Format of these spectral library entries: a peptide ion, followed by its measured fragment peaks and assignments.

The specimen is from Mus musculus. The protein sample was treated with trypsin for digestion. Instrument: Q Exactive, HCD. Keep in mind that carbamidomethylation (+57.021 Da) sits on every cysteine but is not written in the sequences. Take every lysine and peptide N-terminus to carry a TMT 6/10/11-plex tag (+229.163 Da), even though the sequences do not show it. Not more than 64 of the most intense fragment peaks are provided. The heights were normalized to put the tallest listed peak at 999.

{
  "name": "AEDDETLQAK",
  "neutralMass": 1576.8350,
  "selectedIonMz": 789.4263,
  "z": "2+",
  "masses": [102.055, 110.072, 136.076, 147.113, 158.093, 158.118, 159.077, 173.056, 173.093, 175.108, 175.119, 175.156, 183.113, 185.092, 186.076, 187.144, 188.160, 195.077, 197.128, 201.087, 203.103, 213.087, 215.139, 218.150, 227.102, 230.113, 230.170, 231.098, 243.134, 244.166, 272.124, 273.212, 301.208, 312.156, 314.135, 331.198, 355.161, 376.276, 402.255, 430.252, 447.313, 505.319, 545.278, 548.718, 557.293, 575.372, 617.382, 618.398, 660.305, 729.428, 730.340, 746.424, 747.365, 747.443, 772.403, 773.423, 872.380, 890.395, 918.540, 1003.474, 1033.575, 1131.533, 1421.715, 1422.718],
  "heights": [194, 43, 37, 209, 91, 75, 209, 205, 102, 48, 386, 52, 37, 109, 50, 40, 123, 125, 36, 53, 53, 136, 228, 148, 37, 98, 999, 50, 129, 143, 126, 113, 215, 127, 55, 96, 134, 540, 37, 155, 263, 44, 345, 54, 180, 172, 146, 117, 413, 114, 50, 386, 44, 439, 289, 595, 40, 109, 40, 40, 47, 118, 85, 134],
  "ion": ["E immonium", "", "", "", "", "", "", "", "", "", "", "", "", "", "", "", "", "", "", "", "", "", "", "", "", "", "whole tag", "", "", "", "", "a1", "b1", "", "", "", "", "y1", "a2", "b2", "y2", "", "b3", "", "", "y3", "", "", "b4", "", "", "", "", "", "", "", "b6-H2O", "b6", "y6", "b7", "y7", "b8", "", ""]
}
Match confidence: 99%

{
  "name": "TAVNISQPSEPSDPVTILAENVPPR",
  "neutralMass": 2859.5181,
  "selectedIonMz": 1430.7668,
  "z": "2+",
  "masses": [115.087, 116.071, 158.093, 167.082, 169.134, 173.150, 175.119, 175.156, 176.160, 186.153, 188.160, 197.128, 200.140, 209.092, 212.140, 230.170, 255.145, 272.172, 280.166, 287.192, 296.124, 298.176, 300.119, 303.223, 309.192, 313.208, 314.134, 330.234, 331.218, 351.214, 352.198, 358.229, 369.225, 374.260, 376.276, 384.245, 401.252, 402.255, 411.261, 468.294, 473.329, 501.324, 532.366, 582.336, 587.372, 614.369, 615.367, 643.286, 700.456, 728.451, 782.417, 797.472, 815.485, 832.509, 895.498, 915.546, 925.531, 943.543, 1256.666, 1257.670, 1305.754, 1604.849, 1605.863, 1917.983],
  "heights": [61, 24, 48, 25, 72, 72, 123, 51, 72, 66, 54, 24, 44, 47, 68, 542, 84, 54, 72, 112, 56, 62, 58, 169, 25, 51, 25, 60, 537, 24, 135, 94, 229, 220, 76, 82, 26, 796, 45, 46, 174, 455, 25, 102, 128, 50, 999, 23, 175, 322, 24, 126, 171, 146, 61, 105, 132, 223, 24, 42, 401, 56, 73, 25],
  "ion": ["", "", "y1-NH3", "", "int. PV-CO", "", "y1", "", "", "", "", "int. PV", "", "", "", "whole tag", "y2-NH3", "y2", "int. PVT-H2O", "", "int. PSE-H2O", "int. PVT", "int. PSD", "a1", "", "", "int. PSE", "", "b1", "y3-H2O", "y3-NH3", "", "y3", "a2", "", "b2-H2O", "", "b2", "int. PVTI", "y4", "a3", "b3", "", "y5", "a4", "", "b4", "", "a5", "b5", "y7", "b6-H2O", "b6", "", "y8", "a7", "b7-H2O", "b7", "b10", "", "y12", "", "", "y18"]
}
Match confidence: 99%

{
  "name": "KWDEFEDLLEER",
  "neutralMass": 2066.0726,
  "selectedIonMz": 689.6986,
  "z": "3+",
  "masses": [102.056, 112.087, 115.087, 116.071, 120.081, 141.102, 155.081, 158.093, 169.097, 169.134, 175.119, 176.160, 188.160, 197.129, 217.134, 230.170, 243.134, 245.129, 247.197, 269.124, 280.221, 284.124, 286.152, 287.136, 294.218, 304.162, 345.197, 373.260, 376.276, 387.258, 408.780, 427.287, 430.305, 433.295, 444.267, 444.771, 446.245, 495.295, 504.334, 509.292, 543.334, 568.828, 582.826, 588.357, 603.403, 622.410, 647.350, 647.850, 659.373, 704.362, 704.862, 731.409, 733.419, 761.404, 761.905, 774.400, 799.525, 888.534, 955.483, 955.982, 1050.513, 1179.556, 1251.595, 1252.590],
  "heights": [104, 63, 68, 127, 416, 78, 71, 154, 126, 72, 621, 58, 65, 58, 132, 806, 61, 85, 79, 99, 170, 67, 51, 100, 81, 697, 123, 76, 146, 66, 85, 57, 54, 57, 177, 999, 65, 105, 84, 212, 159, 78, 59, 111, 63, 105, 91, 107, 451, 55, 941, 111, 82, 168, 205, 93, 105, 50, 116, 177, 59, 96, 54, 64],
  "ion": ["E immonium", "R-NH3 immonium", "", "", "F immonium", "", "", "y1-NH3", "", "", "y1", "", "", "", "", "whole tag", "int. LE", "", "", "", "", "", "y2-H2O", "y2-NH3", "b1^2", "y2", "", "", "", "b2^2", "", "", "", "", "", "b3^2", "", "", "", "b4^2", "", "", "b5^2", "", "", "", "b6^2", "b6^2+i", "y5", "", "b7^2", "", "", "b8^2", "b8^2+i", "y6", "", "b3", "", "", "y8", "y9", "", ""]
}
Match confidence: 99%